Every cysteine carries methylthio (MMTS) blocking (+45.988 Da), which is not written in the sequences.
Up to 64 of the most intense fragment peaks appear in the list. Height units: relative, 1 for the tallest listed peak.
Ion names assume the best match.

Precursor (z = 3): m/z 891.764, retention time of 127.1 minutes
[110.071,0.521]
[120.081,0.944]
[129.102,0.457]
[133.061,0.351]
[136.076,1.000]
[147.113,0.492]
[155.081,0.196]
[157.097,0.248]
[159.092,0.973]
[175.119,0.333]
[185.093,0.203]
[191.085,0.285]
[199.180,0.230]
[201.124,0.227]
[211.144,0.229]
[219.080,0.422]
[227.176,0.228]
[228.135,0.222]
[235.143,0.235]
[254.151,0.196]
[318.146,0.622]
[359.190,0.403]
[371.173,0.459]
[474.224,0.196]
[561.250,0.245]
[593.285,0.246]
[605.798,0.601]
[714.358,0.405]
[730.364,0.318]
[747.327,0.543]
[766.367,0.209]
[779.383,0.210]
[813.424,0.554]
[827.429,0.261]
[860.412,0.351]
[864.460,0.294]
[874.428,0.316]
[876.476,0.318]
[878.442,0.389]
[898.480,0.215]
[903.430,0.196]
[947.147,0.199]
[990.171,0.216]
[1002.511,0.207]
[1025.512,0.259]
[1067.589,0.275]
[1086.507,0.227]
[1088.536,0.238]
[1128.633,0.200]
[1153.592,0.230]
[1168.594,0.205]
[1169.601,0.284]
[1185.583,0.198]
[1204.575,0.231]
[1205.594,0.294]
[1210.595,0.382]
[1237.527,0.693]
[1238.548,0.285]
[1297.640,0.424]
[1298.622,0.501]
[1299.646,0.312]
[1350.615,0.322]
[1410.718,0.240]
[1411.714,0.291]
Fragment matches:
mz,ion
147.113,y(1) +K
359.190,y(3) +PD
474.224,y(4) +D
561.250,y(5) +S
747.327,y(6) +W
860.412,y(7) +L
1088.536,y(9) +DL
1237.527,y(10) +C
1350.615,y(11) +L
201.124,b(3)++ +IMR
714.358,b(6) +PTD
813.424,b(7) +V
1025.512,b(9) +PD
1210.595,b(11) +QG
605.798,b(11)++
129.102,y(1)-H2O
159.092,W immonium
Sequences that fit:
1) IMRPTDVPDQGLLCDLLWSDPDK (99%)
Modified residues: only the fixed ones | Explained intensity: 33% | Bond coverage: 14 of 22 | Neutral mass: 2672.270 Da | Stretches of unproven order: I1-R3, P4-D6, P8-D9, Q10-G11, D15-L16, P21-D22

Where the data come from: Sample source (organism): Rattus norvegicus. Conditions of this sample: strain: BXH6 recombinant inbred; material: liver; genotype: wild type. Protein cleavage by trypsin. The instrument was Orbitrap Exploris 480, and the fragmentation method was HCD.